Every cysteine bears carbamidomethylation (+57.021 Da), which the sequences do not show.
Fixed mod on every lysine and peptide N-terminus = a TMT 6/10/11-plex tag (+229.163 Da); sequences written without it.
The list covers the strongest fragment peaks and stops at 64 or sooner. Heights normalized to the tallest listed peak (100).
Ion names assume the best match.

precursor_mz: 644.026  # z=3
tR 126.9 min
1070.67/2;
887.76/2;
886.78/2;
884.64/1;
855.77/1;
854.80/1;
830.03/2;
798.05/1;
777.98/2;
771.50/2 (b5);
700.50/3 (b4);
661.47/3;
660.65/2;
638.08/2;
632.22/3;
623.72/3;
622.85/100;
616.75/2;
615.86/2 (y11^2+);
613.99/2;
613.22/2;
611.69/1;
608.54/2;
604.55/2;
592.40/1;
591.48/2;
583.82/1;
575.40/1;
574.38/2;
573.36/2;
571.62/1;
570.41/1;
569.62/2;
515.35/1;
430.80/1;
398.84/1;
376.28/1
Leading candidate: EVLEALGEVM[Oxidation]VSRPR
Match probability: 90%
Molecular formula: C80[13C]4H145N22[15N]O26S | Calculated mass: 1929.0556 Da | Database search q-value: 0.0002 | Protein: ATP-binding cassette sub-family F member 1 (ABCF1, Q8NE71) | Position in protein: 830-844 | Observed mass: 1929.056 Da | Stretches of unproven order: E1-E4, L6-R15

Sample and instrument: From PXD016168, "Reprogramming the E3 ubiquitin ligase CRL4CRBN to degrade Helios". Sample: Homo sapiens. Recorded for this sample: run type: fraction series; strain: Jurkat; material: cells; health: T-cell acute lymphoblastic leukemia cell line; time: 4 hours; tmt channels: vehicle (DMSO) x3, ALV1 1 µM, ALV2 1 µM; fraction: 20. Proteins were subjected to digestion with trypsin. Run on Orbitrap Fusion Lumos, fragmented with CID. Low-resolution MS/MS; allow 0.5 m/z on fragment masses.